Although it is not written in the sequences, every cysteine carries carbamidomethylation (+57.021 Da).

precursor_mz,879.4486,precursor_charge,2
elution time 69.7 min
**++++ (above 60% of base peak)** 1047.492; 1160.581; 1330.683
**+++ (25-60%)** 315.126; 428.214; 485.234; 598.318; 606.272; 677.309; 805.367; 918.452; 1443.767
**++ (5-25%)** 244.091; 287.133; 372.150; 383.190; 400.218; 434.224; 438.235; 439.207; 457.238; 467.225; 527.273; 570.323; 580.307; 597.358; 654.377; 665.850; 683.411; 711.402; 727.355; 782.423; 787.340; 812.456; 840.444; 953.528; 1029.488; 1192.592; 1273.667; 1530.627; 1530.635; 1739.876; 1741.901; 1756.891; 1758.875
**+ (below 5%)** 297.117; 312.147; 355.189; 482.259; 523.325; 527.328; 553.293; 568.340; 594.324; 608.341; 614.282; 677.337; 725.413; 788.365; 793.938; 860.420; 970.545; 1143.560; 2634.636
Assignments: 1160.581 (y11); 1330.683 (y13); 1047.492 (y10); 918.452 (y9); 677.309 (y7); 485.234 (b6); 805.367 (y8); 598.318 (b7); 428.214 (b5); 315.126 (b4); 1443.767 (y14); 606.272 (y6); 711.402 (b8); 580.307 (b7-H2O); 570.323 (a7); 840.444 (b9); 1273.667 (y12); 372.150 (internal QAGD); 400.218 (a5); 1029.488 (y10-H2O); 287.133 (a4); 457.238 (a6); 467.225 (b6-H2O); 244.091 (b3); 683.411 (a8); 665.850 (y13(2+)); 434.224 (y4); 953.528 (b10); 1143.560 (y11-NH3); 297.117 (b4-H2O)
Possible sequences:
* GDAAIGILELQAGDTEGK	99%
Chemical formula: C74H124N20O29
Precursor mass error: -0.9 ppm
Explained intensity: 79%
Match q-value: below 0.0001
Observed mass: 1756.883 Da

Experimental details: The proteins were cleaved with trypsin. The spectra were recorded on timsTOF Pro.